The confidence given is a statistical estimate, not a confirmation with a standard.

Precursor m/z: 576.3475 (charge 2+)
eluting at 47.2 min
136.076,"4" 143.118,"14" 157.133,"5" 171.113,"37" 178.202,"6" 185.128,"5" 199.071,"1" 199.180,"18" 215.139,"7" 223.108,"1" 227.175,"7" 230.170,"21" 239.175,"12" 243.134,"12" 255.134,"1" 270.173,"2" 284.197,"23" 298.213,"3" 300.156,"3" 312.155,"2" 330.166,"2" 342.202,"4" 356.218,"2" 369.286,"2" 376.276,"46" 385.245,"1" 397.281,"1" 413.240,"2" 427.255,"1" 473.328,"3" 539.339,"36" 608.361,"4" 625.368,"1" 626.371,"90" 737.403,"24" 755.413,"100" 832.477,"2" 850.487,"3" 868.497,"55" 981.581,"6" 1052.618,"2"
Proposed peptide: VAIIESYK(+229.16)
Probability correct: 99%
Mods: a TMT 6/10/11-plex tag on K8 | Formula: C51[13C]4H91N10[15N]O15 | Calculated monoisotopic mass: 1150.6801 Da | Mass error: +0.3 ppm | Share of listed intensity explained: 93% | Bonds covered: 7 of 7 | From protein: Platelet glycoprotein 4 (Cd36, Q08857) | Location: 224-231 | Species: Mus musculus | Precursor neutral mass: 1150.680 Da | Order not fixed by the main ion series: none
Peaks accounted for: {"immonium Y": 136.076, "a2": 143.118, "int(AI-CO)": 157.133, "b2": 171.113, "int(AI)": 185.128, "int(II-CO)": 199.180, "int(IE-CO)": 215.139, "int(II)": 227.175, "whole tag": 230.170, "int(IE)": 243.134, "b3": 284.197, "int(AII)": 298.213, "int(IES-H2O)": 312.155, "int(IES)": 330.166, "int(IIE)": 356.218, "a4": 369.286, "y1": 376.276, "b4": 397.281, "int(AIIE)": 427.255, "y2": 539.339, "y3-H2O": 608.361, "y3": 626.371, "y4-H2O": 737.403, "y4": 755.413, "y5-H2O": 850.487, "y5": 868.497, "y6": 981.581, "y7": 1052.618}

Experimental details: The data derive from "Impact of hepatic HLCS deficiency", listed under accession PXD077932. The sample is from Mus musculus. Sample details: run type: fraction series; material: liver; genotype: Hlcs floxed; time: 24 h fasted; tmt mix: eGFP-injected control and iCre-injected Hlcs liver knockout; fraction: 14. Peptides were generated by digestion with trypsin. Fragmentation by HCD; spectra measured on Orbitrap Fusion Lumos.